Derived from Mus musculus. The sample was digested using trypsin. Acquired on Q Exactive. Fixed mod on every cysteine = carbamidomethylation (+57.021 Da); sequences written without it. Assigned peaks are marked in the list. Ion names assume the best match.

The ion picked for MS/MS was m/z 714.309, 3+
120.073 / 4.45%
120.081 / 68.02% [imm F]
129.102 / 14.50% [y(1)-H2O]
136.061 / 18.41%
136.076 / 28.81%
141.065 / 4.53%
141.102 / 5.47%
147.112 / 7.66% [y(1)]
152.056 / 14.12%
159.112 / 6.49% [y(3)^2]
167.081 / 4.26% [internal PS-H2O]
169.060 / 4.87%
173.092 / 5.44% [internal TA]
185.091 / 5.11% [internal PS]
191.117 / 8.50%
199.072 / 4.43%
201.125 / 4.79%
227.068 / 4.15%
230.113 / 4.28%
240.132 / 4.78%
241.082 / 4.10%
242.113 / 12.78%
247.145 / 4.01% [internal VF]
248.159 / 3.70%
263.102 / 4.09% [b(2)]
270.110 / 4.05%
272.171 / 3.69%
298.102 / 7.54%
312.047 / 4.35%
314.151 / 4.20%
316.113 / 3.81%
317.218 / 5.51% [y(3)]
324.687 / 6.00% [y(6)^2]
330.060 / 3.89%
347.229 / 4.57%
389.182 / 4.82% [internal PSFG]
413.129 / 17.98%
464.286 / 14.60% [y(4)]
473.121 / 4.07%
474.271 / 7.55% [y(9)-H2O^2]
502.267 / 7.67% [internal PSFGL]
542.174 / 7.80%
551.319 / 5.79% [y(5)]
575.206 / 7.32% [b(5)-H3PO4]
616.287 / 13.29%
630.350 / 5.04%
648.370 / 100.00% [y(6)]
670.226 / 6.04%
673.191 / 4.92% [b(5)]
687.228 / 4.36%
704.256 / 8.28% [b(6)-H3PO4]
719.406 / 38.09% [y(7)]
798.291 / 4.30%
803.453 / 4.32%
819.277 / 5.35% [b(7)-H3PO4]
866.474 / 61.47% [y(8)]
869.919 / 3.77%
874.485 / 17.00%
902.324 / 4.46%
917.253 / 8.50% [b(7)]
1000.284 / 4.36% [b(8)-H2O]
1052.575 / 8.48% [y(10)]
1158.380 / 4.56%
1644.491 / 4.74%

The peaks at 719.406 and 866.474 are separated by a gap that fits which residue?
The two peaks differ by 147.068; this matches phenylalanine (F), residue mass 147.068.

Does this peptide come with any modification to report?
Yes, the peptide carries phosphorylation on S3.

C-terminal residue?
K (lysine).

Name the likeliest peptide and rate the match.
FDS[Phospho]NEEDTASVFAPSFGLK 0.99